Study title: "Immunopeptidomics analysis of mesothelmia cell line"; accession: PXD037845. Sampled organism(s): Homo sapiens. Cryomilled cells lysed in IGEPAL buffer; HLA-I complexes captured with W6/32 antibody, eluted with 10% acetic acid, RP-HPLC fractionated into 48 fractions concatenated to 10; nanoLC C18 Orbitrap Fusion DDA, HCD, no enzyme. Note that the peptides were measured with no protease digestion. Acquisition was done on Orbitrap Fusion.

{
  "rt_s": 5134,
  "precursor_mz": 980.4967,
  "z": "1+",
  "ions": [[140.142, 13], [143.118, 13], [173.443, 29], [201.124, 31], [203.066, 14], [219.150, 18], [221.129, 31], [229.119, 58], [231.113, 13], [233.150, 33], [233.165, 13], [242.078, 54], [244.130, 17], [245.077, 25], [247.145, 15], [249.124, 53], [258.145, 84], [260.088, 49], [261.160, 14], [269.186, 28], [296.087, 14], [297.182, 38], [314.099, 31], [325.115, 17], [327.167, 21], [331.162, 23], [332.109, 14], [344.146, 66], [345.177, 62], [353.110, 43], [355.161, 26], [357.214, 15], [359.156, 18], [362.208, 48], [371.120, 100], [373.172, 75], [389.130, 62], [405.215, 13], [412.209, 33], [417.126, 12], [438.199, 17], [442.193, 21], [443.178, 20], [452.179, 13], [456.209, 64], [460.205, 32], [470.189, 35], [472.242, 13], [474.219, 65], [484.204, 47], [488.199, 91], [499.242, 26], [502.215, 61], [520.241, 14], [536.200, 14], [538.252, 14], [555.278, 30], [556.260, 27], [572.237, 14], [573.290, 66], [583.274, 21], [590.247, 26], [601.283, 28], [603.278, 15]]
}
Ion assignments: 488.20 b5, 344.15 b3, 573.29 a6, 229.12 b2, 362.21 y3-H2O, 470.19 b5-H2O, 233.15 y2, 460.21 a5, 201.12 a2, 601.28 b6, 583.27 b6-H2O
Putative IDs:
* VEDSGIFTI [confident]
Molecular formula: C44H69N9O16
Error: +3.3 ppm
Backbone bonds with an ion: 5 of 8
Protein match: Alpha-mannosidase 2 (MAN2A1, Q16706)
Protein positions: 740-748